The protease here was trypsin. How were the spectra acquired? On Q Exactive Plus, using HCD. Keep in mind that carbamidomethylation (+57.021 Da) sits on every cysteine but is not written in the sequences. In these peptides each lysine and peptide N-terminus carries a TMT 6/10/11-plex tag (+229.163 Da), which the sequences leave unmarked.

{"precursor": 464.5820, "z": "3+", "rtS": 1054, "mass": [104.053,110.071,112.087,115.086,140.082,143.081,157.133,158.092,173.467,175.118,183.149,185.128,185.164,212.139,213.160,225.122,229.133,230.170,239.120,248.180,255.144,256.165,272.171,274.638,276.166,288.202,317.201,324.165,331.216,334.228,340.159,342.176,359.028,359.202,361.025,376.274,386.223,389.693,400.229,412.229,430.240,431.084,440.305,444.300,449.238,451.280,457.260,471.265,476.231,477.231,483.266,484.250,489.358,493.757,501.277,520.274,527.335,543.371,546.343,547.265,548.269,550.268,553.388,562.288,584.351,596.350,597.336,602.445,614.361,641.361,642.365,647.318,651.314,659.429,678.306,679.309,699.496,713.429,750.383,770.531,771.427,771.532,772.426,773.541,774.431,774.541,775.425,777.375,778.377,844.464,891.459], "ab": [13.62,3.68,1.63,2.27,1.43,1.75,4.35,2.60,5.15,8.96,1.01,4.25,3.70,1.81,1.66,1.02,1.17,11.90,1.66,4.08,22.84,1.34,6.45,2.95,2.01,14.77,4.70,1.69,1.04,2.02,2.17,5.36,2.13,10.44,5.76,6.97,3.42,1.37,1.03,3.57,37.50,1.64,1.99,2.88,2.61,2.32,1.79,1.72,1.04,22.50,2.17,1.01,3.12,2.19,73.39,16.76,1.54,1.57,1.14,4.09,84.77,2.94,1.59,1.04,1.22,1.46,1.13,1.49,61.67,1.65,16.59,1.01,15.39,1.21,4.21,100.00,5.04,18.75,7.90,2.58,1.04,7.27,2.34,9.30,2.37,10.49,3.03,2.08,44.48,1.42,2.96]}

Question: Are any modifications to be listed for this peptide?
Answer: No modifications to list.

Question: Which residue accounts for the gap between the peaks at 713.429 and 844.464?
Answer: Spacing 131.035 -> methionine (M), residue mass 131.040.

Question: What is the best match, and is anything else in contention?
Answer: SCAMVLAASPR
Confidence in the match: 99%
Alternative assignments: none in contention

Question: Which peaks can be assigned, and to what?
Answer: 104.05 -> immonium M, 112.09 -> immonium R-NH3, 115.09 -> internal AA-CO, 143.08 -> internal AA, 157.13 -> internal LA-CO, 158.09 -> y(1)-NH3, 175.12 -> y(1), 185.13 -> internal LA, 185.16 -> internal VL-CO, 213.16 -> internal VL, 230.17 -> tag ion, 255.14 -> y(2)-NH3, 256.17 -> internal LAA, 272.17 -> y(2), 317.20 -> b(1), 342.18 -> y(3)-NH3, 359.20 -> y(3), 412.23 -> y(4)-H2O, 430.24 -> y(4), 449.24 -> a(2), 477.23 -> b(2), 483.27 -> y(5)-H2O, 484.25 -> y(5)-NH3, 501.28 -> y(5), 520.27 -> a(3), 548.27 -> b(3), 596.35 -> y(6)-H2O, 597.34 -> y(6)-NH3, 614.36 -> y(6), 651.31 -> a(4), 679.31 -> b(4), 713.43 -> y(7), 750.38 -> a(5), 778.38 -> b(5), 844.46 -> y(8), 891.46 -> b(6)

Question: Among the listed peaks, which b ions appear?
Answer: b1, b2, b3, b4, b5 and b6.